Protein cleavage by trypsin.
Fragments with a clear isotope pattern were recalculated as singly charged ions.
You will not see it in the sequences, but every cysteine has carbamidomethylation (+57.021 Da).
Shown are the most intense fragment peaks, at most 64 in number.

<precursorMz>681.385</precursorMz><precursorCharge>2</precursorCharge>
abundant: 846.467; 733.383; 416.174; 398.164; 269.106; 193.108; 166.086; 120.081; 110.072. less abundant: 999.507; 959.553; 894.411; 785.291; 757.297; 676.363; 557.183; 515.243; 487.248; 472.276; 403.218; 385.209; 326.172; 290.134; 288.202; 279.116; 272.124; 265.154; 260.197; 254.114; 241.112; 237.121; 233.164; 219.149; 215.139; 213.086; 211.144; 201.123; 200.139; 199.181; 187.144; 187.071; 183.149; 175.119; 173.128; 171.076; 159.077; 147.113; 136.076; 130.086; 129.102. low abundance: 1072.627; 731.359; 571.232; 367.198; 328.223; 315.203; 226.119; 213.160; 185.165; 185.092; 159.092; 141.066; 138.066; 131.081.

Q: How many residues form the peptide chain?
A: The peptide has 13 residues.

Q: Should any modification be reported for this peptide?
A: Modifications to report: none.

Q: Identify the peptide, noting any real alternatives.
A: STTLLLGTTGELR
How sure: 0.99

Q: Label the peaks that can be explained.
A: 171.08 (b2-H2O); 175.12 (y1); 272.12 (b3-H2O); 288.20 (y2); 290.13 (b3); 367.20 (y7²⁺); 385.21 (b4-H2O); 403.22 (b4); 676.36 (y6); 733.38 (y7); 846.47 (y8); 959.55 (y9); 1072.63 (y10)

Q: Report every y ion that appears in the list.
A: y1, y2, y6, y7, y8, y9 and y10.

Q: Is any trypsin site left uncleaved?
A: No missed cleavages.

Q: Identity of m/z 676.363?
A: The m/z 676.363 peak is y6, meaning the last 6 residues (TTGELR), charge 1+.